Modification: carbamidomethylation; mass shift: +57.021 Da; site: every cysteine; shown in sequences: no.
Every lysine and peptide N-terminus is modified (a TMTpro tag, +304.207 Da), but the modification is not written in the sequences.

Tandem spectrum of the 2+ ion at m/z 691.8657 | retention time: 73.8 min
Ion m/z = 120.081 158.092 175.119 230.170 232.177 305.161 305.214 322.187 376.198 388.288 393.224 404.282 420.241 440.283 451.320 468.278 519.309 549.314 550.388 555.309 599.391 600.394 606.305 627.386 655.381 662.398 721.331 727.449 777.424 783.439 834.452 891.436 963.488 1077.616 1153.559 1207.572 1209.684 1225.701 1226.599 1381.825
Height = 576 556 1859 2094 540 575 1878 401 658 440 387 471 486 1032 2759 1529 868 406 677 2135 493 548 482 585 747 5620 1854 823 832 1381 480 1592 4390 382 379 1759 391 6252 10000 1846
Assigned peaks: 662.40 y6, 963.49 y9, 305.21 intact tag, 175.12 y1, 721.33 b4, 891.44 b6, 777.42 y7, 376.20 y3-NH3, 120.08 Imm-F, 305.16 y2-NH3, 158.09 y1-NH3, 420.24 b1, 606.31 b3, 549.31 y5, 322.19 y2, 393.22 y3
Putative peptide: N[Deamidated]GEDLGVAFR
Probability correct: 0.99
Chemical formula: C54[13C]7H96N14[15N]2O20; Precursor error: +0.4 ppm; Explained intensity: 37%; Bonds covered: 8 of 9; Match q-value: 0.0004; Order not shown by the fragments: G2-E3

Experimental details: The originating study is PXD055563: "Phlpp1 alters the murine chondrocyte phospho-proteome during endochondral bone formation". Sample organism: Mus musculus. Recorded for this sample: material: chondrocytes; extract: total protein (unenriched); fraction: 04. Proteolytic enzyme: trypsin. The peptides were measured on Orbitrap Fusion Lumos.